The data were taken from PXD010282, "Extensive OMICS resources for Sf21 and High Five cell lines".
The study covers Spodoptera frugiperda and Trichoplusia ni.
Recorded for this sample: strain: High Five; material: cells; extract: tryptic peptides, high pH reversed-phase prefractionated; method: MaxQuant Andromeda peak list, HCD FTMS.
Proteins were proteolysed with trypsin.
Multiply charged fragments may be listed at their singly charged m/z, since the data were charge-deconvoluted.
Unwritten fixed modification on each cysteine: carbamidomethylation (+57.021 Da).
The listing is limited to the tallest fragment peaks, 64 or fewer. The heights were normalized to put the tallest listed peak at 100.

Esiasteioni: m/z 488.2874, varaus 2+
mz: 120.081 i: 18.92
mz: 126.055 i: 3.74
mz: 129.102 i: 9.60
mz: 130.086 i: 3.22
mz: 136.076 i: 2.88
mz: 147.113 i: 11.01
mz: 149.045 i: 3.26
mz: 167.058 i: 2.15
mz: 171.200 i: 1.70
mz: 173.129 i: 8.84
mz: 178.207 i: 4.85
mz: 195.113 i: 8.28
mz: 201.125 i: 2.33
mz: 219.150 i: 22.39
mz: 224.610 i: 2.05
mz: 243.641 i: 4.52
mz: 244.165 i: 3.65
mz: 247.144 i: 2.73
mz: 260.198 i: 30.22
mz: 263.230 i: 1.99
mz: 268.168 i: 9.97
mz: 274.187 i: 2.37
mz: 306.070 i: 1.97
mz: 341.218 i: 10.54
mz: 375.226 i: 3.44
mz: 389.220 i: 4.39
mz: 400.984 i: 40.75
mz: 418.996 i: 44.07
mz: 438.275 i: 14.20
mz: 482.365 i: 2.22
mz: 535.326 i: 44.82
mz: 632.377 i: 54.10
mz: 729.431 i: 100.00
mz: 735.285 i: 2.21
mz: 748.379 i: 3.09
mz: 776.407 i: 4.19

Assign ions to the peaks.
y7 = 729.43; y6 = 632.38; y5 = 535.33; a2 = 219.15; Imm-F = 120.08; y4 = 438.28; y1 = 147.11; y3 = 341.22; y5(2+) = 268.17; y1-H2O = 129.10; internal PP = 195.11; internal PPPP = 389.22; y2 = 244.17; y1-NH3 = 130.09; b2 = 247.14

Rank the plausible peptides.
FVPPPPPPK, confident